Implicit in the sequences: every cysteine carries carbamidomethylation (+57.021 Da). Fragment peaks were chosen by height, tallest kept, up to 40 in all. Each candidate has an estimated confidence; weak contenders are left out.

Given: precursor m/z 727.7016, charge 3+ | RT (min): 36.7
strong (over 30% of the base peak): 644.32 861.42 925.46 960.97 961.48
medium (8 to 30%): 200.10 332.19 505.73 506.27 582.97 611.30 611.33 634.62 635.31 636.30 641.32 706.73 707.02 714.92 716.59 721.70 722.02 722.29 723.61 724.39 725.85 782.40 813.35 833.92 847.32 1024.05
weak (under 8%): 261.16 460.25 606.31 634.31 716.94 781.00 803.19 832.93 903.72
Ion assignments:
644.32,y(13)^2+
725.85,y(14)^2+
782.40,y(15)^2+
861.42,y(17)^2+
925.46,y(18)^2+
261.16,b(2)
332.19,b(3)
460.25,b(4)
960.97,b(18)^2+
635.31,y(13)-H2O^2+
721.70,precursor-H2O^3+
722.02,precursor-NH3^3+
961.48,b(18)^2+ M+1
Ranking:
#1 FLAQGTIYPDRVESQAGSGGK [90%]
Formula: C95H149N27O32; Mass error: -1.5 ppm; Intensity explained: 64%; Cleavages seen: 7 of 20; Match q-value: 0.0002; Taxon: Candidatus Lokiarchaeum; Stretches of unproven order: F1-L2, G5-T6, P9-S18, G19-K21

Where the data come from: The analysed material came from Candidatus Lokiarchaeum ossiferum. Sample details: material: formaldehyde-crosslinked cell lysate; treatment: anti-Lokiactin antibody pull-down; extract: immunoprecipitation, on-bead digest. Peptides were produced with trypsin as the protease. For these measurements the instrument was timsTOF HT.